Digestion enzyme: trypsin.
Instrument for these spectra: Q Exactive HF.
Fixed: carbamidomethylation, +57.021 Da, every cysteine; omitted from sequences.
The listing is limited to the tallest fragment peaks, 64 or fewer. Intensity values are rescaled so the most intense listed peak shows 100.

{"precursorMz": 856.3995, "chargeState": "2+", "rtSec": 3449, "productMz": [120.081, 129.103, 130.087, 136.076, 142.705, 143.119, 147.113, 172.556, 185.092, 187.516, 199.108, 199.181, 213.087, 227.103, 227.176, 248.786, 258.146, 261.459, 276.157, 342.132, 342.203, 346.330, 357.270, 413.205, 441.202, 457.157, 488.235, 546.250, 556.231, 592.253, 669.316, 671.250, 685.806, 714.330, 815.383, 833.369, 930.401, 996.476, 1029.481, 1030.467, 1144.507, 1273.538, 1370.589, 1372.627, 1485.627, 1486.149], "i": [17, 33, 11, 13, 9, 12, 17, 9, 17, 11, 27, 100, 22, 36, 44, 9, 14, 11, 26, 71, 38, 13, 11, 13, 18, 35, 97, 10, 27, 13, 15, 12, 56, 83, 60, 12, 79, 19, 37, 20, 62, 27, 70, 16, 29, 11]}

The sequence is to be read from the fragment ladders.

The precursor has m/z 856.3995 and charge 2+, which gives a neutral mass of 1710.784 Da.

We read the y series from the C-terminus, starting from water plus a proton (19.018):
y1 147.113: +128.095 = K
y2 276.157: +129.044 = E
y4 488.235: +212.078 = a gap (could be D + P, in either order)
y6 714.330: +226.095 = a gap (could be E + P, in either order)
y7 815.383: +101.053 = T
y8 930.401: +115.018 = D
y9 1029.481: +99.080 = V
y10 1144.507: +115.026 = D
y11 1273.538: +129.031 = E
y12 1370.589: +97.051 = P
y13 1485.627: +115.038 = D
From the last y ion to the whole peptide (MH+): 226.16 = a mass that would fit L/I + L/I

Series: b; read from: N-terminus; start: a proton (1.007):
b2 227.176: +226.169 = a mass that would fit L/I + L/I
b3 342.203: +115.027 = D

These singly charged ions give only part of the sequence: (226.169 Da)DPEDVDT(226.095 Da)(212.078 Da)EK.

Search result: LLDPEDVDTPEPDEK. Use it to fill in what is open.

226.169 = LL (calculated 226.168)
226.095 = PE (calculated 226.095)
212.078 = PD (calculated 212.080)
Calculated mass 1710.784 Da; observed 1710.784 Da.

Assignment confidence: almost certain
Identified fragments: 129.103 y1-H2O; 130.087 y1-NH3; 147.113 y1; 185.092 int(DP-CO); 199.108 int(TP); 199.181 a2; 213.087 int(DP); 227.103 int(PE); 227.176 b2; 258.146 y2-H2O; 276.157 y2; 342.132 int(DPE); 342.203 b3; 413.205 int(VDTP); 441.202 int(PEDV); 457.157 int(DPED); 488.235 y4; 556.231 int(PEDVD); 685.806 y12 2+; 714.330 y6; 815.383 y7; 930.401 y8; 1029.481 y9; 1144.507 y10; 1273.538 y11; 1370.589 y12; 1485.627 y13